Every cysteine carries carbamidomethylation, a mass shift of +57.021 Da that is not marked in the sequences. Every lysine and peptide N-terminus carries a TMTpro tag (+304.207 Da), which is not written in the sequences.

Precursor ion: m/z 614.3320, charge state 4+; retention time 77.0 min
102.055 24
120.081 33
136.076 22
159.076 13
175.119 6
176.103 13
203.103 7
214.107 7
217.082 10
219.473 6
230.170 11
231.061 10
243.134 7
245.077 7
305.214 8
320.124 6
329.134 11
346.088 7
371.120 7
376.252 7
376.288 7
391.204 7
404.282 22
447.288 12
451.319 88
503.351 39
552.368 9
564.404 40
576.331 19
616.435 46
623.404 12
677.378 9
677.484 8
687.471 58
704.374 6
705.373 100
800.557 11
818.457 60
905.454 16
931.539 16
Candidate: VVLALEDDDDDEGSLIK [secure]
Mods: only the fixed ones
Calculated mass: 2453.3034 Da
Error: -1.8 ppm
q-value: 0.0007
Precursor neutral mass: 2453.299 Da
Ions assigned: 451.319 -> y_1; 687.471 -> b_4; 616.435 -> b_3; 564.404 -> y_2; 503.351 -> b_2; 102.055 -> immonium E; 404.282 -> b_1; 800.557 -> b_5; 305.214 -> intact tag; 677.484 -> y_3; 346.088 -> internal-DDD; 376.288 -> a_1

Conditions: Organism(s): Arabidopsis thaliana. Conditions of this sample: material: seedlings; medium: MS solid medium. Proteins were subjected to digestion with trypsin. Acquisition: HCD on Q Exactive HF.